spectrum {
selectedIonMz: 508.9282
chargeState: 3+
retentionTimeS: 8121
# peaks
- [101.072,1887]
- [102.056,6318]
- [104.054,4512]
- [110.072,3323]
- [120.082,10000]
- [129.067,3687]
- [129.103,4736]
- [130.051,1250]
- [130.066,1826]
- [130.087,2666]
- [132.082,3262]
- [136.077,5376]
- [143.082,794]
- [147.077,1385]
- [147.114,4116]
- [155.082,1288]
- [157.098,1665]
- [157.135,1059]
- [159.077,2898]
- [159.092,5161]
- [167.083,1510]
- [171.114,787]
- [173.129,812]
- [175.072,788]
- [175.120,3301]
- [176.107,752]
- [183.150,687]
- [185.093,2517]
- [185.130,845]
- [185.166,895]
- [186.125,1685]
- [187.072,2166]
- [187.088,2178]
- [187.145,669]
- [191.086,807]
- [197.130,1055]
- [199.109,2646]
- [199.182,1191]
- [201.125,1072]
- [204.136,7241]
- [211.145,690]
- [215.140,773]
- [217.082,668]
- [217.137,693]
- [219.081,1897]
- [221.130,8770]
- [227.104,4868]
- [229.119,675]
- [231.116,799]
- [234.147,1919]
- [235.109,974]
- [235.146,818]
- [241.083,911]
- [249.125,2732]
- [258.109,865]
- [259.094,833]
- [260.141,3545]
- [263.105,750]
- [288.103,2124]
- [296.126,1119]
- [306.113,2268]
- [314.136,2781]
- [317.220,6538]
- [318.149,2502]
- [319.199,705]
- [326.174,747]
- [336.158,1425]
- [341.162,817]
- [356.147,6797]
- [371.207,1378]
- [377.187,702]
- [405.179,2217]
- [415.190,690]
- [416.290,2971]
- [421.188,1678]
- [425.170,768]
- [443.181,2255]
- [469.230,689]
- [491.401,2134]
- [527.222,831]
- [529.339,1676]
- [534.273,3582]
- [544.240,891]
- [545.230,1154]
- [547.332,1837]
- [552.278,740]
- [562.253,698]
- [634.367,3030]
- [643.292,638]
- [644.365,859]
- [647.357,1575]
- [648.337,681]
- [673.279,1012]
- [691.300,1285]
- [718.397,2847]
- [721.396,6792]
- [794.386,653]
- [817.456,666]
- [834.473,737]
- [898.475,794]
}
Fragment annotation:
mz,ion
147.114,y1+ +K
204.136,y2+ +G
317.220,y3+ +L
416.290,y4+ +V
547.332,y5+ +M
634.367,y6+ +S
721.396,y7+ +S
249.125,b2+ +TF
336.158,b3+ +S
562.253,b5+ +PE
691.300,b6+ +E
129.103,y1-H2O+
130.087,y1-NH3+
186.125,y2-H2O+
817.456,y8-NH3+
231.116,b2-H2O+
318.149,b3-H2O+
544.240,b5-H2O+
221.130,a2+
288.103,internal SSM-H2O
296.126,internal SPE-H2O
306.113,internal SSM
314.136,internal SPE
356.147,internal PEE
443.181,internal SPEE
469.230,internal PEEI
102.056,imm. E
104.054,imm. M
120.082,imm. F
Sequence: TFSPEEISSMVLGK (99%)
Formula: C67H109N15O23S; Mass error: +5.6 ppm; Intensity explained: 48%; Bond coverage: 11 of 13; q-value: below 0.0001; Protein: Endoplasmic reticulum chaperone BIP (KAR2, A0A1D8PG96); Measured neutral mass: 1523.763 Da; Residues the ladder does not order: T1-F2, P4-E5

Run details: Taxonomy: Candida albicans. Sample details: material: isolated mitochondria; extract: FASP trypsin digest. Proteolytic enzyme: trypsin. Measured on LTQ Orbitrap Elite (HCD).